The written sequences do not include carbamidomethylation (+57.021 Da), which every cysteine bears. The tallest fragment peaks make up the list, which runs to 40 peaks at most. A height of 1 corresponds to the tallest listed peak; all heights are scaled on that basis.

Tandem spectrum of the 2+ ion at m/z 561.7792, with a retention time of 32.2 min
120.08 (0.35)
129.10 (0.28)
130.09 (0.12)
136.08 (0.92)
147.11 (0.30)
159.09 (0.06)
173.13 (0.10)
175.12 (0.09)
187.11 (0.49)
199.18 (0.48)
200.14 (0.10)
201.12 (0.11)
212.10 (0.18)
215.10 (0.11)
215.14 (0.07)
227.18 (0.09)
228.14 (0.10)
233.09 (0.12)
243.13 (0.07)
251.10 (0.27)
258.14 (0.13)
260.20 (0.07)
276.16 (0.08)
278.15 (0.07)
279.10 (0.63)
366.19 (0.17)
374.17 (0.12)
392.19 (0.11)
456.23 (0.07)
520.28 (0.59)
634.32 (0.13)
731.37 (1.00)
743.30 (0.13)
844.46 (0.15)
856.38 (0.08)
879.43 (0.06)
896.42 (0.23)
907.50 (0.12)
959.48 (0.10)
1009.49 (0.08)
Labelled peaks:
mz,ion
147.11,y1
276.16,y2
520.28,y4
634.32,y5
731.37,y6
366.19,y6^2
844.46,y7
959.48,y8
279.10,b2
129.10,y1-H2O
130.09,y1-NH3
258.14,y2-H2O
374.17,b3-H2O
251.10,a2
212.10,internal-PN
120.08,Imm-F
136.08,Imm-Y
Possible identities:
- YDIPNPFEK	99%
Chemical formula: C53H75N11O16 | Theoretical neutral mass: 1121.5393 Da | Matched intensity: 65% | Cleavages seen: 7 of 8 | Measured neutral mass: 1121.544 Da | Order not fixed by the main ion series: P6-F7

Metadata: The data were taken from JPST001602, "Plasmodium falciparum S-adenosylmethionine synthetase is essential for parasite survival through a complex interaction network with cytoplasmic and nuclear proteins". Sample conditions: organism: Plasmodium falciparum; strain: NF54; extract: streptavidin pull-down of biotinylated proteins; method: nanoLC-MS/MS Orbitrap Exploris 480 DDA positive mode. Peptides were generated by digestion with trypsin. Fragmentation was carried out by HCD.